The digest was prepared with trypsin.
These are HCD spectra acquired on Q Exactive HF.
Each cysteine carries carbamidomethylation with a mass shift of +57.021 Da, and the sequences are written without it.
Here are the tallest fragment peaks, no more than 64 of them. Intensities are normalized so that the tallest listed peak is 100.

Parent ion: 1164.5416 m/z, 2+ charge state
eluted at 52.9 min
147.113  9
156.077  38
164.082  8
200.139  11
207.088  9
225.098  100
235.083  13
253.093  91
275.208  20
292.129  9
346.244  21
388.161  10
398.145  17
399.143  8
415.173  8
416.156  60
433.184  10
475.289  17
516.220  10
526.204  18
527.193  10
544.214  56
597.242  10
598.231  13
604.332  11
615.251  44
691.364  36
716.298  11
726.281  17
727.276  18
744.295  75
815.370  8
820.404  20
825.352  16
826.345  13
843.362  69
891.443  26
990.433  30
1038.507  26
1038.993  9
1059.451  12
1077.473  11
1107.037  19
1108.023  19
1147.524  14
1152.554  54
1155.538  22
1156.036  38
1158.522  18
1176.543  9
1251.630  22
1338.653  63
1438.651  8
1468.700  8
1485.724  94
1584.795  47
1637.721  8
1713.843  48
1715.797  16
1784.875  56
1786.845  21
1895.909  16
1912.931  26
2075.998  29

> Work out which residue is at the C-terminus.
Lysine [K].

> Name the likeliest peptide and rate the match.
N[+0.9840]HYQAEVFSVNFAESEEAKK (very high, 99%)

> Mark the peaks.
y1 = 147.113, internal AK = 200.139, a2 = 225.098, b2-H2O = 235.083, b2 = 253.093, y2 = 275.208, internal YQ = 292.129, y3 = 346.244, a3 = 388.161, b3-H2O = 398.145, b3 = 416.156, y4 = 475.289, a4 = 516.220, b4-H2O = 526.204, b4-NH3 = 527.193, b4 = 544.214, b5-H2O = 597.242, b5-NH3 = 598.231, y5 = 604.332, b5 = 615.251, y6 = 691.364, a6 = 716.298, b6-H2O = 726.281, b6-NH3 = 727.276, b6 = 744.295, a7 = 815.370, y7 = 820.404, b7-H2O = 825.352, b7-NH3 = 826.345, b7 = 843.362, y8 = 891.443, b8 = 990.433, y9 = 1038.507, b9-H2O = 1059.451, b9 = 1077.473, y19++ = 1107.037, y10 = 1152.554, precursor-H2O++ = 1155.538, precursor-NH3++ = 1156.036, b10-H2O = 1158.522, b10 = 1176.543, y11 = 1251.630, y12 = 1338.653, y13-NH3 = 1468.700, y13 = 1485.724, y14 = 1584.795, b14 = 1637.721, y15 = 1713.843, y16 = 1784.875, y17-NH3 = 1895.909, y17 = 1912.931, y18 = 2075.998

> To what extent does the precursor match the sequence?
The expected m/z is 1164.5426, making the error -0.8 ppm.

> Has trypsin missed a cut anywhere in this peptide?
Cleavage was missed after K19, for a total of 1.

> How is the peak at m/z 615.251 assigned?
Peak m/z 615.251 -> b5: the first 5 residues (NHYQA), charge 1+.

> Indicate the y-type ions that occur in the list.
y1, y2, y3, y4, y5, y6, y7, y8, y9, y10, y11, y12, y13, y14, y15, y16, y17, y18 and y19.